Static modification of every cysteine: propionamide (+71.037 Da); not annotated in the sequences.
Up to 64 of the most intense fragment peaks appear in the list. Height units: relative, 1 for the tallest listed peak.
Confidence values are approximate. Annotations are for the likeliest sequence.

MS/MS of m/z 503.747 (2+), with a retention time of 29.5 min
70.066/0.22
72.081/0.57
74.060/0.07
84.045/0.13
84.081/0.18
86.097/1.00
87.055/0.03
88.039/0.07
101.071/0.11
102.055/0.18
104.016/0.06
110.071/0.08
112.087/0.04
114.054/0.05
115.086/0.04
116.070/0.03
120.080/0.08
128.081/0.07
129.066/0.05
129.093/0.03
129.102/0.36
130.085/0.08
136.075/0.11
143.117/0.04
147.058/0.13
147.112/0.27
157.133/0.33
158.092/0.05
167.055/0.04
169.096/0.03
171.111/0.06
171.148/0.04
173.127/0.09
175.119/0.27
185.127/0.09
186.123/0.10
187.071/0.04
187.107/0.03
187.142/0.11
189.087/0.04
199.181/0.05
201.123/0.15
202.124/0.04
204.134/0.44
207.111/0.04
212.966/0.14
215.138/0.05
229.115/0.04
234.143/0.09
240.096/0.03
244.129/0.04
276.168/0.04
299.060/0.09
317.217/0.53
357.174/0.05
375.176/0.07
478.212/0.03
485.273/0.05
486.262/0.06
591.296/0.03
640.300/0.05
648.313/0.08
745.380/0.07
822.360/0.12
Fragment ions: 84.05 (imm(E-H2O)), 84.08 (imm(K-NH3)), 86.10 (imm(L/I)), 88.04 (imm(D)), 102.06 (imm(E)), 129.10 (y1-H2O), 130.09 (y1-NH3), 147.11 (y1), 157.13 (a2), 185.13 (b2), 234.14 (y2), 478.21 (y4), 591.30 (y5), 648.31 (y6), 822.36 (y7)
Sequences that fit:
  ALCGLDESK, near certain, 99%
PTMs: only the fixed ones | Elemental formula: C41H71N11O16S | Theoretical neutral mass: 1005.4801 Da | Matched intensity: 39% | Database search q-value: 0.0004 | Protein match: Lon protease homolog, mitochondrial (LONP1, Q59HJ6) | Observed mass: 1005.479 Da | Residues the ladder does not order: A1-L2, D6-E7

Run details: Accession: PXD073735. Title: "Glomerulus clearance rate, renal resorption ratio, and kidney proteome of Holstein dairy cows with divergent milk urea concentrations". The biological source of the sample is Bos taurus. Sample details: strain: German Holstein; material: kidney cortex and medulla; medium: total mixed ration, 15% crude protein. Enzyme used for proteolysis: trypsin. MS instrument: Q Exactive HF.